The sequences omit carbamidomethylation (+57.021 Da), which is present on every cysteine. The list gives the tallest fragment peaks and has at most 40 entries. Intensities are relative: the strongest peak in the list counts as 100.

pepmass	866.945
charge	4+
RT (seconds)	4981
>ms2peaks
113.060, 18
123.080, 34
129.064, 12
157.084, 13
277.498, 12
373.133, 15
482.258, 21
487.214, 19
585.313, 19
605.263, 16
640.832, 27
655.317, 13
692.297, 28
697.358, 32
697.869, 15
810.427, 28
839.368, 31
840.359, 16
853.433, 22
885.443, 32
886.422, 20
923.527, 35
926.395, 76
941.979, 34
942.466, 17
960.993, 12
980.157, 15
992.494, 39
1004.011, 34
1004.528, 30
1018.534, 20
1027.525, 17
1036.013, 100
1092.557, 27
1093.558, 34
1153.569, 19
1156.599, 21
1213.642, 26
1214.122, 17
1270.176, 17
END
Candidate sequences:
- GAEDPKVLIN[Deamidated]DQLSTISM[Oxidation]ILRNISFSDNNSR (confidence 50%)
- GAEDPKVLINDQLSTISM[Oxidation]ILRNISFSDNNSR via the M+1 peak (confidence 40%)
Observed mass: 3463.751 Da
Peak assignments (best match): 605.263 (y5) | 692.297 (y6) | 839.368 (y7) | 926.395 (y8) | 655.317 (y11++) | 885.443 (y15++) | 941.979 (y16++) | 992.494 (y17++) | 1036.013 (y18++) | 1092.557 (y19++) | 1214.122 (y21++) | 129.064 (b2) | 373.133 (b4) | 697.358 (b7) | 810.427 (b8) | 923.527 (b9) | 1153.569 (b11) | 697.869 (b13++) | 1156.599 (b21++) | 1213.642 (b22++) | 1270.176 (b23++) | 853.433 (y15-CH4SO++) | 1004.011 (y18-CH4SO++)

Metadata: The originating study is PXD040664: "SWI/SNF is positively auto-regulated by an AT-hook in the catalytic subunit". Source organism: Saccharomyces cerevisiae. Conditions of this sample: material: purified SWI/SNF complex bound to nucleosomes; treatment: BS3 crosslinking; dose: 115 uM BS3; time: 2 h crosslinking. Protein digestion was performed with trypsin. Note that the data were acquired on LTQ Orbitrap Elite with HCD fragmentation.